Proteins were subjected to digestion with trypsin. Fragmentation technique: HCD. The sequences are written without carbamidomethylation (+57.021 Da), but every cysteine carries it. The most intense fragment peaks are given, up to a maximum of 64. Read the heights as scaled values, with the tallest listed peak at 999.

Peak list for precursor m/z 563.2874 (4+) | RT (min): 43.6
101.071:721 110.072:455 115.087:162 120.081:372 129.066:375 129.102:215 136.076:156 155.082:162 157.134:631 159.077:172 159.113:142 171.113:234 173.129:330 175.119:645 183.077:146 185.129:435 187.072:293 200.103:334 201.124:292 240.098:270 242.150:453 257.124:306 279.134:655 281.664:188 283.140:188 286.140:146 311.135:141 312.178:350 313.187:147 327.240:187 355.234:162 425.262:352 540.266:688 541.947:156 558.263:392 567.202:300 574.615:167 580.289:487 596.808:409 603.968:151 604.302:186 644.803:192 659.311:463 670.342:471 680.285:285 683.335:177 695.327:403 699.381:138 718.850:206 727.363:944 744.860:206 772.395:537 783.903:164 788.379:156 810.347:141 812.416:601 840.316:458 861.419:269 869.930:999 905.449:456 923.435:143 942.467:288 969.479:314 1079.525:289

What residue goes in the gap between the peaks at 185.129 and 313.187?
With a residue mass of 128.059, glutamine (Q) matches the gap of 128.058.

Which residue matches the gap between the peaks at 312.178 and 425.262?
The residue matching the gap of 113.084 is leucine or isoleucine (L/I), residue mass 113.084.

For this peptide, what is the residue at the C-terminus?
Arginine [R].

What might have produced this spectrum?
IAQGAAN[+0.9840]GINFLHENHHIHR [very strong, 99%]

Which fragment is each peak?
m/z 101.071: imm(Q)
m/z 110.072: imm(H)
m/z 120.081: imm(F)
m/z 129.066: GA internal
m/z 157.134: a2
m/z 159.077: AN[+0.9840]-CO internal
m/z 171.113: GI internal
m/z 175.119: y1
m/z 185.129: b2
m/z 187.072: AN[+0.9840] internal
m/z 200.103: AQ internal
m/z 257.124: AQG internal
m/z 281.664: y4++
m/z 286.140: N[+0.9840]GI internal
m/z 312.178: y2
m/z 313.187: b3
m/z 425.262: y3
m/z 540.266: y8++
m/z 541.947: y13+++
m/z 580.289: y14+++
m/z 596.808: y9++
m/z 603.968: y15+++
m/z 604.302: y15+++ 13C
m/z 670.342: y10++
m/z 699.381: y5
m/z 718.850: y11-NH3++
m/z 727.363: y11++
m/z 783.903: y12++
m/z 812.416: y13++
m/z 861.419: y14-NH3++
m/z 869.930: y14++
m/z 905.449: y15++
m/z 942.467: y7
m/z 969.479: y17++
m/z 1079.525: y8

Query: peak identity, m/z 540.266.
m/z 540.266 is labelled y8++, which refers to the last 8 residues (HENHHIHR), charge 2+.

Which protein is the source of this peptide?
Interleukin-1 receptor-associated kinase 4 (IRAK4, Q9NWZ3), residues 291 to 310.

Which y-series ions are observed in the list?
y1, y2, y3, y4, y5, y7, y8, y9, y10, y11, y12, y13, y14, y15 and y17.